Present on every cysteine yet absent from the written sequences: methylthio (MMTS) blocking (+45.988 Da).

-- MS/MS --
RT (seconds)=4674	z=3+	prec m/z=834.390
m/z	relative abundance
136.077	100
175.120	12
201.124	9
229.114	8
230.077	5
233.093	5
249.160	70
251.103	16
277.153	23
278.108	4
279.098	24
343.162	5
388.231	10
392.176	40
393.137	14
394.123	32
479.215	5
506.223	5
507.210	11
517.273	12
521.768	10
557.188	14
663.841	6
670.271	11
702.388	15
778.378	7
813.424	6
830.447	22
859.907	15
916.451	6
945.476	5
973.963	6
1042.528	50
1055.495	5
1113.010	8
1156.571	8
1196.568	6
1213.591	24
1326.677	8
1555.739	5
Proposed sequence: IYDYDIYNDLGNPDQGKENVR
Conf.: 99%
Modified residues: none | Molecular formula: C109H161N29O39 | Theoretical neutral mass: 2500.1506 Da | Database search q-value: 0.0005 | Observed mass: 2500.148 Da | Order taken from the database: I1-Y2, N8-D9, G16-K17, N19-V20
Ions assigned: imm Y at 136.077 | a2+ at 249.160 | y9+ at 1042.528 | DYD internal at 394.123 | YD internal at 279.098 | y11+ at 1213.591 | b2+ at 277.153 | y7+ at 830.447 | YD-CO internal at 251.103 | y15++ at 859.907 | y6+ at 702.388 | YDYD internal at 557.188 | YND internal at 393.137 | y4+ at 517.273 | y1+ at 175.120 | DYDI internal at 507.210 | b5+ at 670.271 | y3+ at 388.231 | y9++ at 521.768 | y10+ at 1156.571 | y12+ at 1326.677 | y19++ at 1113.010 | y14++ at 778.378 | y12++ at 663.841 | y7-NH3+ at 813.424 | y11-NH3+ at 1196.568 | y17++ at 973.963 | y16++ at 916.451 | ND internal at 230.077 | NDL internal at 343.162 | y18++ at 1055.495 | DIYN internal at 506.223 | y8+ at 945.476 | y14+ at 1555.739

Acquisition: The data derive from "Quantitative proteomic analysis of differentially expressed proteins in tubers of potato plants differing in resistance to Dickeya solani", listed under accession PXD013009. Source species: Solanum tuberosum. Recorded for this sample: material: tuber tissue. Protease for the digest: trypsin. Acquisition instrument: Q Exactive.